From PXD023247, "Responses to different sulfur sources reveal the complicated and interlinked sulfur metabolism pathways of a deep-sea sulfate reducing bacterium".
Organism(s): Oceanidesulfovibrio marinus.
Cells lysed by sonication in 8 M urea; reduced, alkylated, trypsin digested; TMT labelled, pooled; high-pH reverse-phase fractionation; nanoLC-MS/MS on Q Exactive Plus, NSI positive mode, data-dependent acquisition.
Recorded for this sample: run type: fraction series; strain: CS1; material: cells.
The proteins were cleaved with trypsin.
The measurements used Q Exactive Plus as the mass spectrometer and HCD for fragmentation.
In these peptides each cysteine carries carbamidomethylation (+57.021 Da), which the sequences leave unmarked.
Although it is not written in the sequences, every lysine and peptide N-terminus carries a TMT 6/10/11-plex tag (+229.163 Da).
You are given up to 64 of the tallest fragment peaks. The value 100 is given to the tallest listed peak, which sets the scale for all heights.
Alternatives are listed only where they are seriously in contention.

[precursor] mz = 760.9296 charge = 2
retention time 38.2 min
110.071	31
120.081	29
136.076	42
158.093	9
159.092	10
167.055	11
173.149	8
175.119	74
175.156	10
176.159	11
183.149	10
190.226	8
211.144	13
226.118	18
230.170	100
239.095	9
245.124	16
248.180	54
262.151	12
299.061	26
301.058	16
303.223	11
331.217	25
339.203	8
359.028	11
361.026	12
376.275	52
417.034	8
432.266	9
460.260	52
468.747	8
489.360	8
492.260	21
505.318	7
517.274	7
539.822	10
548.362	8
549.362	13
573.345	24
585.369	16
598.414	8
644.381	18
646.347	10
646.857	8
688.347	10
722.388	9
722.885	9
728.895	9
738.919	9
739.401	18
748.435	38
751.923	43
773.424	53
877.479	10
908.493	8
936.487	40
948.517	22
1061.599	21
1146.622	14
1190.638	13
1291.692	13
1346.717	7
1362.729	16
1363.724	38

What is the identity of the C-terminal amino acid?
R = arginine.

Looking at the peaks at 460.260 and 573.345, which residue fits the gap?
The residue mass of leucine or isoleucine (L/I) is 113.084, which matches the gap of 113.085.

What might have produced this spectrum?
TEIAEYPLISR (confidence 99%)

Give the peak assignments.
{"230.17": "cleaved tag", "175.12": "y1", "773.42": "b5", "460.26": "b2", "751.92": "parent-H2O^2", "136.08": "Y immonium", "936.49": "b6", "748.44": "y6", "331.22": "b1", "573.35": "b3", "948.52": "y8", "1061.60": "y9", "644.38": "b4", "245.12": "y2-NH3", "585.37": "y5", "1146.62": "b8", "1190.64": "y10", "211.14": "int. PL", "262.15": "y2", "303.22": "a1", "183.15": "int. PL-CO", "877.48": "y7", "158.09": "y1-NH3", "432.27": "a2", "908.49": "a6"}

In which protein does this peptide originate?
Phosphoribosylaminoimidazole-succinocarboxamide synthase (purC, A0ABX6NNK1), residues 7 to 17.

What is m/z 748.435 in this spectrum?
m/z 748.435 is assigned as y6, that is, the last 6 residues (YPLISR), charge 1+.

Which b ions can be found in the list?
b1, b2, b3, b4, b5, b6 and b8.

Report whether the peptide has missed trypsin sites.
No missed cleavages.